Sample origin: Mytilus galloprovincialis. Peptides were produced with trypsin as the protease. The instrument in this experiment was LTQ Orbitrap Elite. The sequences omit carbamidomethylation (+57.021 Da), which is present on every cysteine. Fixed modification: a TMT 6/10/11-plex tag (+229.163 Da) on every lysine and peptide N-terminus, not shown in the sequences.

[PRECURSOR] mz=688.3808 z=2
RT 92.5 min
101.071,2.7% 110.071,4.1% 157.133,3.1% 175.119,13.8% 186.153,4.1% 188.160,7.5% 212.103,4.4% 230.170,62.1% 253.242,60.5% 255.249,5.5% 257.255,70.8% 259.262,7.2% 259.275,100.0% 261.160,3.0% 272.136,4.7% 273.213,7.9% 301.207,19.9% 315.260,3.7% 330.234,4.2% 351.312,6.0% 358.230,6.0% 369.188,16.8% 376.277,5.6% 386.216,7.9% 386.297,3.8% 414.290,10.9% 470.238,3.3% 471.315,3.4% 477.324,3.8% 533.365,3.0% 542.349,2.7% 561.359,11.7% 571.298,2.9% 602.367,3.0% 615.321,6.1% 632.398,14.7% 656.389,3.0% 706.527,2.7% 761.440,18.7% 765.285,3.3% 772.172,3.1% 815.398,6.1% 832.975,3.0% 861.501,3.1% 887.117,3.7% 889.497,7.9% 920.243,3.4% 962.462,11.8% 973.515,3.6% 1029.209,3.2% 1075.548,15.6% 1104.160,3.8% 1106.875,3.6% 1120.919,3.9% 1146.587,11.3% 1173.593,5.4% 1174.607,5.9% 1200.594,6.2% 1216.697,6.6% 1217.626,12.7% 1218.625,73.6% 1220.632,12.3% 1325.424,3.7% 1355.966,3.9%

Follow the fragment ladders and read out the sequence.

Precursor (2+) at m/z 688.3808: neutral mass 1374.747 Da.

y ions read from the C-terminal end; the starting point is water plus a proton (19.018):
y1 175.119: +156.101 = R
y3 386.216: +211.097 = possibly N + P (order not shown)
y5 615.321: +229.105 = possibly Q + T (order not shown)
y7 815.398: +200.077 = possibly A + E (order not shown)
y8 962.462: +147.064 = F
y9 1075.548: +113.086 = L/I
Interval from the last y ion to the full peptide (MH+): 300.21 = A with the terminal +229.16

b ions: N-terminus first, starting mass one proton (1.007):
b1 301.207: +300.200 = A with the terminal +229.16
b2 414.290: +113.083 = L/I
b3 561.359: +147.069 = F
b4 632.398: +71.039 = A
b5 761.440: +129.042 = E
b6 889.497: +128.057 = Q

Given the precursor mass, the b ion at 889.497 and the y ion at 386.216 break bonds that are 101.05 apart: T

These steps get as far as ALFAEQT<gap 211.097>R, leaving the gaps open. L is written for L/I.

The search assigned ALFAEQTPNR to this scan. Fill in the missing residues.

Gap 211.097 -> PN (211.096)
Its calculated mass is 1374.746 Da, and the precursor gives 1374.747.

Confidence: very high, 99%
Fragment assignments: 230.170 -> cleaved tag | 301.207 -> b1 | 761.440 -> b5 | 369.188 -> y3-NH3 | 1075.548 -> y9 | 632.398 -> b4 | 175.119 -> y1 | 962.462 -> y8 | 561.359 -> b3 | 414.290 -> b2 | 889.497 -> b6 | 386.216 -> y3 | 273.213 -> a1 | 815.398 -> y7 | 615.321 -> y5 | 272.136 -> y2-NH3 | 386.297 -> a2 | 973.515 -> b7-NH3 | 470.238 -> y4-NH3 | 861.501 -> a6 | 533.365 -> a3 | 101.071 -> imm(Q)